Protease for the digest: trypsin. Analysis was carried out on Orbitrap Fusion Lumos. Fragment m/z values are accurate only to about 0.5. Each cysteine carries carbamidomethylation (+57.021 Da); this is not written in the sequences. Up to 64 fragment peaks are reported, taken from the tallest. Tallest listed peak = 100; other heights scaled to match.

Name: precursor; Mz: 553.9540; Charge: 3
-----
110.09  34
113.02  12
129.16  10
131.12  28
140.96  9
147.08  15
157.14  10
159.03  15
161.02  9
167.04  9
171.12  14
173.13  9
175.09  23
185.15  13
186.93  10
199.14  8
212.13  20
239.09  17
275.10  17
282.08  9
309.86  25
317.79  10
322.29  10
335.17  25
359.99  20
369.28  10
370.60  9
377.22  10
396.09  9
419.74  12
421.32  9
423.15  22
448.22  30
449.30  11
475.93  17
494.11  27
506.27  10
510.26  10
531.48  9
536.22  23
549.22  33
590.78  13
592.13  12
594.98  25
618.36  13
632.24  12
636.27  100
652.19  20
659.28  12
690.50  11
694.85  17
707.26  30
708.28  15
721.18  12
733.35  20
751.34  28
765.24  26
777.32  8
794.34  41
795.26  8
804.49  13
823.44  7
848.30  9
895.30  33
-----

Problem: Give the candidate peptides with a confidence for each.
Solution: GTAITHALTSASTLCR (very strong)

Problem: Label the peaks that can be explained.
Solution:
175.09	y(1)
335.17	y(2)
448.22	y(3)
549.22	y(4)
275.10	y(4)^2
636.27	y(5)
707.26	y(6)
794.34	y(7)
895.30	y(8)
659.28	y(12)^2
751.34	y(14)^2
159.03	b(2)
777.32	y(7)-17
110.09	immonium H
449.30	y(3) 13C
708.28	y(6) 13C
795.26	y(7) 13C